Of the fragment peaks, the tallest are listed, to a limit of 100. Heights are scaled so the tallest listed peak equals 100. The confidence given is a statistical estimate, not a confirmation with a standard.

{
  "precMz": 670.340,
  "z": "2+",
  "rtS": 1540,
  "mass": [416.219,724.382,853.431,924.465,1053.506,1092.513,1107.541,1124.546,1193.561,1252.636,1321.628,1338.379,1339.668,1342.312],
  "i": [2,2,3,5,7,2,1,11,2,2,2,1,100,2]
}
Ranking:
  SKAEAEALYQ(+0.98)TK (confidence 95%)
Modified residues: deamidation on Q10 | Calculated monoisotopic mass: 1338.6667 Da | Share of listed intensity explained: 95% | Bond coverage: 8 of 11 | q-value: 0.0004 | Order taken from the database: A7-Q10
Annotated peaks:
ion	m/z
precursor	1339.668
y10	1124.546
y9	1053.506
y8	924.465
y7	853.431
b4	416.219
y6	724.382
b10	1092.513
y11	1252.636
b11	1193.561

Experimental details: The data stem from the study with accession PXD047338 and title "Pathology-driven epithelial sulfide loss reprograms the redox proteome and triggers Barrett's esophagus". Material from Homo sapiens was analysed. The sample: material: esophageal biopsy. Protein digestion was performed with trypsin. Recorded on timsTOF Pro 2.